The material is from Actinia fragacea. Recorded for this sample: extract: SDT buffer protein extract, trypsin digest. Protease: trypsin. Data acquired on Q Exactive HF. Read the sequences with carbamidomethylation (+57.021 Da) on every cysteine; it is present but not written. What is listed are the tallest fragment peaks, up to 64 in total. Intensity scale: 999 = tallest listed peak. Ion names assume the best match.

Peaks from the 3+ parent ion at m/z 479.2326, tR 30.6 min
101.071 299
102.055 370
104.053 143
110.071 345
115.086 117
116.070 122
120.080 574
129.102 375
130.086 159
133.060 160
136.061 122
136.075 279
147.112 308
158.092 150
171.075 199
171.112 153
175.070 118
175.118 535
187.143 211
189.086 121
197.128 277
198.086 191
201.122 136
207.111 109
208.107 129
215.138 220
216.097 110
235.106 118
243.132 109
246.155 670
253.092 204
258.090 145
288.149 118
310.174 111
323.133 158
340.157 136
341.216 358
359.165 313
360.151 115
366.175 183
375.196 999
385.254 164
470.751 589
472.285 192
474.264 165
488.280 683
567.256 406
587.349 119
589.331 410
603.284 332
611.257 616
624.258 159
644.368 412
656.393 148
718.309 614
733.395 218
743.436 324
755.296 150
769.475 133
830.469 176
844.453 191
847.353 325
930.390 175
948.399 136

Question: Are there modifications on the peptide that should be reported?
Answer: No, none.

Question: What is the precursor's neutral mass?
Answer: Neutral mass: 1434.676 Da; formula: (m/z − 1.00728) × 3.

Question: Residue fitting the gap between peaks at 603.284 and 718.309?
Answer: Observed difference: 115.025. Matching residue: aspartate (D). Residue mass: 115.027.

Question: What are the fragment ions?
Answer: 175.118: y1; 246.155: y2; 375.196: y3; 488.280: y4; 589.331: y5; 359.165: b3; 603.284: b5; 718.309: b6; 847.353: b7; 948.399: b8; 158.092: y1-NH3; 930.390: b8-H2O; 175.070: a2; 360.151: int PFD; 102.055: imm. E; 120.080: imm. F

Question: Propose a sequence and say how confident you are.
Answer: DSRPFDETIEAR, probability 0.99

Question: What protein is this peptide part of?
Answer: Amine oxidase (LOC116308551, A0A6P8J5B0, Actinia tenebrosa), residues 195 to 206.

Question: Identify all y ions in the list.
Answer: y1, y2, y3, y4 and y5.